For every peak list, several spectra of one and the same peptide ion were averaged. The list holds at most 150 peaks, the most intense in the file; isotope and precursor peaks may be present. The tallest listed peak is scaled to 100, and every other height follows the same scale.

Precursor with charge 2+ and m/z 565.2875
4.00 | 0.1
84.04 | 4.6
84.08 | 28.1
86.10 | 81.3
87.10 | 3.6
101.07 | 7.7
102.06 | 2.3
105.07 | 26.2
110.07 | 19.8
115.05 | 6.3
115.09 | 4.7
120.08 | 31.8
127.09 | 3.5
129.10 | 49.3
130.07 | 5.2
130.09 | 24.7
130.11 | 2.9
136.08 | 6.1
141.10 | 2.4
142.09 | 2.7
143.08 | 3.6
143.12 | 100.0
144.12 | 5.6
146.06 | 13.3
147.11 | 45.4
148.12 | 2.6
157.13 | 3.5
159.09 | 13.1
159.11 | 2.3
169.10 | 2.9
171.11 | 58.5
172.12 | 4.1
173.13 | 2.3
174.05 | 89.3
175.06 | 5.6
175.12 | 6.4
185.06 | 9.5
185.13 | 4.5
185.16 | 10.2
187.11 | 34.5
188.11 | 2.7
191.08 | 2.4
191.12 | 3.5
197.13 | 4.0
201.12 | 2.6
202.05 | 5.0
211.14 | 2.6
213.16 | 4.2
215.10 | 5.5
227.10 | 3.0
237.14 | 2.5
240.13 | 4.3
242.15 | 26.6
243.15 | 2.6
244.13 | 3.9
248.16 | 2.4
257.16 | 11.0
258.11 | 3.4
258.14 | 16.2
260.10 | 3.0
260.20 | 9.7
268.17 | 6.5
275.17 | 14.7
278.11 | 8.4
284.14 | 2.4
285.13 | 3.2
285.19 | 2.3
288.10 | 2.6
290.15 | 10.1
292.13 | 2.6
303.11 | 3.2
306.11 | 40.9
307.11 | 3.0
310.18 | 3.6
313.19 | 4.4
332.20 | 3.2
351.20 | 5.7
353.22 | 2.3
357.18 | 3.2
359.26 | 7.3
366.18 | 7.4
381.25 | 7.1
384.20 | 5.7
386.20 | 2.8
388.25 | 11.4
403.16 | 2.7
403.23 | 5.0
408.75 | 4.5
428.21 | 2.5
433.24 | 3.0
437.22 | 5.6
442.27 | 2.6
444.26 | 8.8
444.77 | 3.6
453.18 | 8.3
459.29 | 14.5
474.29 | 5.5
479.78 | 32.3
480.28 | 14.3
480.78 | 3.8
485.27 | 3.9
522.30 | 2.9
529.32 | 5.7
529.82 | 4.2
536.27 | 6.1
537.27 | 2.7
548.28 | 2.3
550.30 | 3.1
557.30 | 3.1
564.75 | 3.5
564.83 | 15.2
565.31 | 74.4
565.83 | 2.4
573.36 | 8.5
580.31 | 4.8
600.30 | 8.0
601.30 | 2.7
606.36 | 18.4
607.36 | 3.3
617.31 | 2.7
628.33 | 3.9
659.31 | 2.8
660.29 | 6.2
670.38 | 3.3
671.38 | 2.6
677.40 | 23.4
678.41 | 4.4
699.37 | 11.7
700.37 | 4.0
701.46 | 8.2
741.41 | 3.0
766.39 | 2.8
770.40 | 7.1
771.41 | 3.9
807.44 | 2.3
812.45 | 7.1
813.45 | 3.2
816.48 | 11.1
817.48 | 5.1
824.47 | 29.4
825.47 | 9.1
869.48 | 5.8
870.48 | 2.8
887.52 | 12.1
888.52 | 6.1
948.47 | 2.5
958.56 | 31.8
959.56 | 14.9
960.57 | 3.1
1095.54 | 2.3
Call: SW(diox)FAFALQK (99%)
Share of listed intensity explained: 36%; Cleavages seen: 7 of 8; Protein match: 5-methyltetrahydropteroyltriglutamate--homocysteine methyltransferase (metE, P25665); Location: 344-352; Order taken from the database: S1-W2
Annotation: y1 (147.11), y2 (275.17), y3 (388.25), y4 (459.29), y5 (606.36), y6 (677.40), y7 (824.47), b2 (306.11), b3 (453.18), y1-H2O (129.10), y1-NH3 (130.09), y2-H2O (257.16), y2-NH3 (258.14), y4-NH3 (442.27), y7-NH3 (807.44), b2-H2O (288.10), a2 (278.11), AFA internal (290.15), ALQ internal (313.19), FAL internal (332.20), FAF internal (366.18), AFAL internal (403.23), FAFA internal (437.22), imm. Q-NH3 (84.04), imm. K-NH3 (84.08), imm. L/I (86.10), imm. Q (101.07), imm. F (120.08), imm. W (159.09), imm. L/I M+1 (87.10), y1-H2O M+1 (130.11), y1 M+1 (148.12), b2 M+1 (307.11), y5 M+1 (607.36), y6 M+1 (678.41), y7 M+1 (825.47)

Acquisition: Species: Escherichia coli. Fragmentation by HCD.